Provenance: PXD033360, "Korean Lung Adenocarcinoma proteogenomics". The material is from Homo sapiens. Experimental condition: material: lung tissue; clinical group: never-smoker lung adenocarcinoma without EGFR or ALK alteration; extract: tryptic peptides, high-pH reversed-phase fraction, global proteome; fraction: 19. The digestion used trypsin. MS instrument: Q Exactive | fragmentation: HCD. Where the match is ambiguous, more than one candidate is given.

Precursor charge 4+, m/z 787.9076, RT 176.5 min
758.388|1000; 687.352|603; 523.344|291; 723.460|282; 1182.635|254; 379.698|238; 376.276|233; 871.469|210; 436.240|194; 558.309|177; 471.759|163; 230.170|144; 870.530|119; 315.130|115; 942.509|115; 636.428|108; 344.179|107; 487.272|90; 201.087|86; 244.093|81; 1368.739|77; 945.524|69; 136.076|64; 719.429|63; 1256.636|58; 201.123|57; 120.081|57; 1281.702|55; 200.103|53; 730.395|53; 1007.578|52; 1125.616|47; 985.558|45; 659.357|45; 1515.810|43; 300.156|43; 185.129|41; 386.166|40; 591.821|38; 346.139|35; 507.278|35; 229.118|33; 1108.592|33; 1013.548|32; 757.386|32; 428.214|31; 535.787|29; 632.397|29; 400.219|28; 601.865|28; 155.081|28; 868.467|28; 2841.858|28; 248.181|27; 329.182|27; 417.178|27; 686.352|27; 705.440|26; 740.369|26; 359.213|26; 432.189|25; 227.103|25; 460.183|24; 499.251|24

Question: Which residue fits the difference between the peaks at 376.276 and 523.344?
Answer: Observed difference: 147.068. Matching residue: phenylalanine (F). Residue mass: 147.068.

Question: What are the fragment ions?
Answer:
120.08: imm(F)
185.13: int. AL
200.10: int. GAA
201.09: int. AE
201.12: int. SL
229.12: int. DI
230.17: cleaved tag
244.09: int. GAD
300.16: int. ADI
315.13: int. AGAD
359.21: b1
376.28: y1
487.27: b3
523.34: y2
558.31: b4
636.43: y3
659.36: a5
687.35: b5
723.46: y4
730.40: a6
758.39: b6
870.53: y5
871.47: b7
942.51: b8
985.56: y6
1013.55: b9
1125.62: y8-64
1182.64: y9-64
1256.64: b12
1281.70: y10-64
1368.74: y11-64
1515.81: y12-64

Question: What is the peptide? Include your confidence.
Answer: [TMT6plex]-EGAAEALAAGADIAEFSVGGM[Oxidation]DFSLFK[TMT6plex]
Confidence: good

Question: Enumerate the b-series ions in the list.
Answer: b1, b3, b4, b5, b6, b7, b8, b9 and b12.

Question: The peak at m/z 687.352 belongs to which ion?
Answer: The ion at m/z 687.352 is b5, corresponding to the first 5 residues (EGAAE), charge 1+.

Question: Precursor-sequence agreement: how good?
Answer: The calculated m/z equals 787.9033; accordingly, the error equals +5.5 ppm.